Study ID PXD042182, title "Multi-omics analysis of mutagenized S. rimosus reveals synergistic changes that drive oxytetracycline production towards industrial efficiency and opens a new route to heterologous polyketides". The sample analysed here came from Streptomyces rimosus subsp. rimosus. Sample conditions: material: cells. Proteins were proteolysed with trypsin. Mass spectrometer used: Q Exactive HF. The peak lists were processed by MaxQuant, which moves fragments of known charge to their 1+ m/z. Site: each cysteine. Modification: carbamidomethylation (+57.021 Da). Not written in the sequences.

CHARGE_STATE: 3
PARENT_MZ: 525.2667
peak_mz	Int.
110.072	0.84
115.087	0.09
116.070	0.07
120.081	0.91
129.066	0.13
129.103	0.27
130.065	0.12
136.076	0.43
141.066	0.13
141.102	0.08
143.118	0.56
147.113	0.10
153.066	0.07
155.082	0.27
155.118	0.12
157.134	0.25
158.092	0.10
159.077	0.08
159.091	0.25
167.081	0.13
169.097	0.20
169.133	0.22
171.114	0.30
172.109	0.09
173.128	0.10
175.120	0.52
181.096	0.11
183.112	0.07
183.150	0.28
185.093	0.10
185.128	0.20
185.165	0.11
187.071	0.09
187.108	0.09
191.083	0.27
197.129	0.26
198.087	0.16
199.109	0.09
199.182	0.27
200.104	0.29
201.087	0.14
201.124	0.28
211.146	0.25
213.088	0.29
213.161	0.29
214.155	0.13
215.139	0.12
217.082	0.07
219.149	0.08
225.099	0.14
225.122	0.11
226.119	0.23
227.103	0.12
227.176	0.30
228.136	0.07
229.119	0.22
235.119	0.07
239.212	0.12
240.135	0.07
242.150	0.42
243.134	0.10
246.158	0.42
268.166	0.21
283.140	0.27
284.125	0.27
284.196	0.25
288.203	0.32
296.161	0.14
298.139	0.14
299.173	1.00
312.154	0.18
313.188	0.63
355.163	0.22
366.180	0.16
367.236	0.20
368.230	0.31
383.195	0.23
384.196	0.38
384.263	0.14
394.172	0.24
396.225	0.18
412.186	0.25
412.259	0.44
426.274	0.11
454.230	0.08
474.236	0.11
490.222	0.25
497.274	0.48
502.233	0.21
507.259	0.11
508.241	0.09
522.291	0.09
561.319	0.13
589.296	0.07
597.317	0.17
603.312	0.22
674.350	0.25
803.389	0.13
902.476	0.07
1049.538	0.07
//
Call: GIPDAAFVEAIEDAR
Assignment confidence: confident, 99%
PTMs: none
Monoisotopic mass: 1572.7784 Da
Mass error: -0.1 ppm
Bond coverage: 12 of 14
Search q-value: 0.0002
Species: Streptomyces rimosus
Order not shown by the fragments: G1-I2, F7-V8
Marked peaks: imm F (120.081), a2 (143.118), y1-NH3 (158.092), b2 (171.114), y1 (175.120), y3^2+ (181.096), y2 (246.158), b3 (268.166), PDA internal (284.125), PDAA internal (355.163), b4 (383.195), b5 (454.230), y4 (490.222), PDAAF internal (502.233), b6-H2O (507.259), y5 (603.312), y6 (674.350), y7 (803.389), y9 (1049.538)